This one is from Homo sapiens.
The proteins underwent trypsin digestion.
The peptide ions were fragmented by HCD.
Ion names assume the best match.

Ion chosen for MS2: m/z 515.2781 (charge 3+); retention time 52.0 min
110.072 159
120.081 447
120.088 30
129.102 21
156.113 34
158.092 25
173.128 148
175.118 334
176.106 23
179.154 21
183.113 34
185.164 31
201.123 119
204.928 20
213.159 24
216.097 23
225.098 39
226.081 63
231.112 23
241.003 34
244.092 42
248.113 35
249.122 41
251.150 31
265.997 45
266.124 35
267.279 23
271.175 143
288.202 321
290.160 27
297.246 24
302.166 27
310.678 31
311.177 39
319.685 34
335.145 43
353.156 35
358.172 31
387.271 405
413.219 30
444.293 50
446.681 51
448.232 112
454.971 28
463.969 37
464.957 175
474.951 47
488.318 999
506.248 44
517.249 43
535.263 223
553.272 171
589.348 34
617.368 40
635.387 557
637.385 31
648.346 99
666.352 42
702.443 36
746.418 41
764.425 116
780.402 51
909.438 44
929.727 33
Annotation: 175.12 -> y1 +R | 288.20 -> y2 +I | 387.27 -> y3 +V | 488.32 -> y4 +T | 635.39 -> y5 +F | 764.43 -> y6 +E | 266.12 -> b3 +GAH | 353.16 -> b4 +S | 553.27 -> b6 +LS | 666.35 -> b7 +L | 780.40 -> b8 +N | 909.44 -> b9 +E | 158.09 -> y1-NH3 | 271.18 -> y2-NH3 | 617.37 -> y5-H2O | 746.42 -> y6-H2O | 248.11 -> b3-H2O | 335.15 -> b4-H2O | 448.23 -> b5-H2O | 535.26 -> b6-H2O | 648.35 -> b7-H2O | 173.13 -> internal SL-CO | 183.11 -> internal SL-H2O | 185.16 -> internal VI-CO | 201.12 -> internal SL | 213.16 -> internal VI | 216.10 -> internal NE-CO | 225.10 -> internal HS | 226.08 -> internal NE-H2O | 231.11 -> internal FT-H2O | 244.09 -> internal NE | 249.12 -> internal FT | 110.07 -> imm. H | 120.08 -> imm. F
Leading candidate: GAHSLSLNEFTVIR
Confidence: near certain
Also possible: none in contention
Mods: none | Calculated monoisotopic mass: 1542.8154 Da | Matched intensity: 82% | Protein: Zinc finger and BTB domain-containing protein 46 (ZBTB46, Q86UZ6) | Location: 402-415 | Taxon: Homo sapiens | Observed mass: 1542.812 Da | Order not shown by the fragments: G1-H3, L5-S6